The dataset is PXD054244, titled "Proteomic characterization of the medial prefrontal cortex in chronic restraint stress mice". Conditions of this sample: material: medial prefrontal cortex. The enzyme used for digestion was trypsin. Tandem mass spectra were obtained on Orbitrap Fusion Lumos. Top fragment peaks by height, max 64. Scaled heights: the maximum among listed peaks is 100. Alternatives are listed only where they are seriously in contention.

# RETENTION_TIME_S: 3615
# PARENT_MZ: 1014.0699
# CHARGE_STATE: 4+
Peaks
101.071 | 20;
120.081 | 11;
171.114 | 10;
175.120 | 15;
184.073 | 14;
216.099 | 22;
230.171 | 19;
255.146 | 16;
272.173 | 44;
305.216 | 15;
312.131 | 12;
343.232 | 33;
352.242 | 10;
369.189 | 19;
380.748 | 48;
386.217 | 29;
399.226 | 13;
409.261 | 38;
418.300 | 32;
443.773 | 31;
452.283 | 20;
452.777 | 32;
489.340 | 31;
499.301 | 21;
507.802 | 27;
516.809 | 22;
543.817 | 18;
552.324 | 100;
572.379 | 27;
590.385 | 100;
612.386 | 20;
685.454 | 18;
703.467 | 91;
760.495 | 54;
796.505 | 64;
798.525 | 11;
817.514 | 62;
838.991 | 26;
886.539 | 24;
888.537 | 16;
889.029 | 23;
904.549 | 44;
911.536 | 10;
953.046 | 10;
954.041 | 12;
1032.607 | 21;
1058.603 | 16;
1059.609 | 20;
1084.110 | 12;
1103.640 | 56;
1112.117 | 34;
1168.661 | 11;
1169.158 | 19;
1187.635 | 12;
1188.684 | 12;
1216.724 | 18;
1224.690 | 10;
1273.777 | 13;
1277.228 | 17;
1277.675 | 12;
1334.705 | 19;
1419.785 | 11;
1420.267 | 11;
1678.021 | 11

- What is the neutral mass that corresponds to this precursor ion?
  Taking the proton mass 1.00728 off the m/z and then multiplying by 4 gives 4052.250 Da.

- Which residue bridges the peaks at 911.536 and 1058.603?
  The difference is 147.067, which corresponds to phenylalanine (F), residue mass 147.068.

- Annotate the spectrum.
  175.120 y1, 272.173 y2, 386.217 y3, 499.301 y4, 612.386 y5, 796.505 y7, 911.536 y8, 1058.603 y9, 1187.635 y10, 838.991 y12(2+), 888.537 y13(2+), 953.046 y14(2+), 1112.117 y17(2+), 1168.661 y18(2+), 418.300 b1, 489.340 b2, 590.385 b3, 703.467 b4, 760.495 b5, 817.514 b6, 904.549 b7, 1032.607 b8, 1103.640 b9, 1216.724 b10, 255.146 y2-NH3, 369.189 y3-NH3, 572.379 b3-H2O, 685.454 b4-H2O, 886.539 b7-H2O, 171.114 int(LG), 216.099 int(SQ), 399.226 int(LGLD), 101.071 Q immonium, 120.081 F immonium, 305.216 tag ion, 1059.609 y9 isotope, 1169.158 y18(2+) isotope

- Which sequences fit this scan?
  (tmtpro)-LATLGGSQALGLDSEIGNFEVGK(tmtpro)EFDALLINPR - 0.90

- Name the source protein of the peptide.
  Guanine deaminase (Gda, Q9R111), residues 371 to 403.

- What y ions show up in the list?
  y1, y2, y3, y4, y5, y7, y8, y9, y10, y12, y13, y14, y17 and y18.